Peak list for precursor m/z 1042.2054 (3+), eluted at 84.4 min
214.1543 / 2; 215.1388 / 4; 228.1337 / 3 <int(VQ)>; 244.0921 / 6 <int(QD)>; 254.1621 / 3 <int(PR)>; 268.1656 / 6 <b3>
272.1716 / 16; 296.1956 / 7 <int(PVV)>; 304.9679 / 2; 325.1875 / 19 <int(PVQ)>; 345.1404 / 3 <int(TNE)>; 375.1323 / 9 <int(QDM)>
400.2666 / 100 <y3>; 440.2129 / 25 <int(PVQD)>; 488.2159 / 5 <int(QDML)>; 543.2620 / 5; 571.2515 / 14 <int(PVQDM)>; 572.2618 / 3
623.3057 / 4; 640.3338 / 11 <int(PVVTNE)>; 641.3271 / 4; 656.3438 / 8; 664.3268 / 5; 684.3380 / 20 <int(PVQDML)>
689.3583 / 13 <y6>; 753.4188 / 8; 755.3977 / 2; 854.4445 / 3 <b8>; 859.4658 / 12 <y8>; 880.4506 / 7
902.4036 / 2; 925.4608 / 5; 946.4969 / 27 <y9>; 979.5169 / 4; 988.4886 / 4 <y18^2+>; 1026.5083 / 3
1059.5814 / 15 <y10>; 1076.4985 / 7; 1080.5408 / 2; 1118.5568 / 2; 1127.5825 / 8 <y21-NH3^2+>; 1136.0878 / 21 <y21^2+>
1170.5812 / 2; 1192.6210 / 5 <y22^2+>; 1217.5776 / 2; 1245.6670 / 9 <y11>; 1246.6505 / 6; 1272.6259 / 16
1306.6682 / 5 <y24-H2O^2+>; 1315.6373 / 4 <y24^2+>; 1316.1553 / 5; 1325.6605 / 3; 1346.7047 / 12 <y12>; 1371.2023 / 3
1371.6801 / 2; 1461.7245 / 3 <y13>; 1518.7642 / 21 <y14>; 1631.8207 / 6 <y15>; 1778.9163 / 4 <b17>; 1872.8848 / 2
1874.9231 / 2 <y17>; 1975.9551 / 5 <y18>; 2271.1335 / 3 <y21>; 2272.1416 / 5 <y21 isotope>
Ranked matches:
1. VAPVQDMLPVVTNEIGDTWISGISSDPRK, probability 99%
Mods: none; Chemical formula: C137H222N36O45S; Monoisotopic mass: 3123.5911 Da; Explained intensity: 75%; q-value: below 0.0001; Protein: Uncharacterized protein (DPMN_014660, A0A9D4NA31); Location: 320-348; Species: Dreissena polymorpha

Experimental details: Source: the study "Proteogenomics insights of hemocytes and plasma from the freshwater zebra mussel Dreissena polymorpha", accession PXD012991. The sample was prepared from Dreissena polymorpha. Digested with trypsin. Recorded on Q Exactive.